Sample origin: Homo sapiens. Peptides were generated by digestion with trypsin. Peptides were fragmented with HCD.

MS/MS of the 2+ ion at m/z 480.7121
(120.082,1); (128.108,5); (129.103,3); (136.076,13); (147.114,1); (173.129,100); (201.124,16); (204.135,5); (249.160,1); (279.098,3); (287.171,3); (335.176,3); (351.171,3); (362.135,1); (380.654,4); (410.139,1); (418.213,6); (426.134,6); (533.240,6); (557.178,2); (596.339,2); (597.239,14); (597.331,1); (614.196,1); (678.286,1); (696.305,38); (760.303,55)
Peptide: SIYDMM[+15.9949]GK, probability 50% or SIYDM[+15.9949]MGK, probability 50%
The doubt is over which residue is modified.
Neutral mass: 959.410 Da
Fragment assignments for the first candidate: y1-H2O (129.103), Y immonium (136.076), y1 (147.114), a2 (173.129), b2 (201.124), y2 (204.135), internal-YD (279.098), y3-CH4SO (287.171), y3 (351.171), y6(2+) (380.654), internal-YDM (410.139), y4-CH4SO (418.213), y5-CH4SO (533.240), internal-YDMM[+15.9949] (557.178), y5 (597.239), y6-CH4SO (696.305), y6 (760.303)